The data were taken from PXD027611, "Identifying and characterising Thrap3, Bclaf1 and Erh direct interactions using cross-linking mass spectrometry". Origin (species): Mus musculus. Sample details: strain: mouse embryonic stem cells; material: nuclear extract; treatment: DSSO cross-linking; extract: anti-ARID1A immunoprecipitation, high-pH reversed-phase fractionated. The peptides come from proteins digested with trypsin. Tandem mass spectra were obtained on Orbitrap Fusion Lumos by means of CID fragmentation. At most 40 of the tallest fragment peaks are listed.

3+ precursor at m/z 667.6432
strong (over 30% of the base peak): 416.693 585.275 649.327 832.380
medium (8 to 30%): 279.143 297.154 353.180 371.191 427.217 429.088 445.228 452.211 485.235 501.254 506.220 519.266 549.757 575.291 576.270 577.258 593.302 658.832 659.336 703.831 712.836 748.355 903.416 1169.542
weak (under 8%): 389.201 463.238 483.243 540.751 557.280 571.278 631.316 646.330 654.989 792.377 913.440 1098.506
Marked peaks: 506.220 = y4, 577.258 = y5, 832.380 = y8, 416.693 = y8(2+), 903.416 = y9, 452.211 = y9(2+), 485.235 = b9(2+), 1098.506 = b10, 549.757 = b10(2+), 1169.542 = b11, 585.275 = b11(2+), 712.836 = b14(2+), 748.355 = b15(2+), 540.751 = b10-H2O(2+), 576.270 = b11-H2O(2+), 703.831 = b14-H2O(2+)
Sequences that fit:
1. EGSRPEEALEAPSAASDER, 90%
Precursor error: -0.3 ppm